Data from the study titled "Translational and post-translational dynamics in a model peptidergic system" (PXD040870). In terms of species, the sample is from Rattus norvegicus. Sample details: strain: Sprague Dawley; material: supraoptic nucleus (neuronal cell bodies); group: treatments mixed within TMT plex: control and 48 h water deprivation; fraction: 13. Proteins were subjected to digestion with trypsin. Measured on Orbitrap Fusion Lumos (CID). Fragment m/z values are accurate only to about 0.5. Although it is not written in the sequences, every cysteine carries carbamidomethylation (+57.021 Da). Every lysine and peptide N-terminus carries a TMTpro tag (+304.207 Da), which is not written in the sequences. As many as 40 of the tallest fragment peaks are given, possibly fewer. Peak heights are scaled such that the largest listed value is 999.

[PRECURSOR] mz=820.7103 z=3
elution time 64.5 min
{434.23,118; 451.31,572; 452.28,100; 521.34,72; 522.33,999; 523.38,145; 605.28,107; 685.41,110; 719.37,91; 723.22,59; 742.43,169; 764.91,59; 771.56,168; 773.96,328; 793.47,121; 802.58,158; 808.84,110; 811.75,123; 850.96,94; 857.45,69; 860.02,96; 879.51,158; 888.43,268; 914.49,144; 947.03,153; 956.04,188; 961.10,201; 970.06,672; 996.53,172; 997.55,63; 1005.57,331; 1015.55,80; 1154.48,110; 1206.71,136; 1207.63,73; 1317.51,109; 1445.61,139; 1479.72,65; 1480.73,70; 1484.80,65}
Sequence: NDANCDCYQTGDGYAK
Conf.: 99%
Elemental formula: C89[13C]14H156N24[15N]4O37S2
Calculated monoisotopic mass: 2459.0979 Da
Error: +4.5 ppm
Intensity explained: 82%
Bond coverage: 11 of 15
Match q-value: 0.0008
Protein: Teneurin transmembrane protein 3 (Tenm3, A0ABK0M886)
Taxon: Rattus norvegicus
Stretches of unproven order: N1-A3, C5-C7
Peak annotations: y1-NH3 = 434.23, y1 = 451.31, y1 M+1 = 452.28, y2 = 522.33, y2 M+1 = 523.38, b3 = 605.28, y3 = 685.41, b4 = 719.37, b9++ = 723.22, y4 = 742.43, b10-H2O++ = 764.91, b10++ = 773.96, b11-H2O++ = 793.47, b11++ = 802.58, b12-H2O++ = 850.96, y5 = 857.45, b12++ = 860.02, b13-H2O++ or b5 = 879.51, b13++ = 888.43, y6 = 914.49, b14-H2O++ = 961.10, b14++ = 970.06, b15-H2O++ = 996.53, b15++ = 1005.57, y7 = 1015.55, b7 = 1154.48, b8 = 1317.51, b9 = 1445.61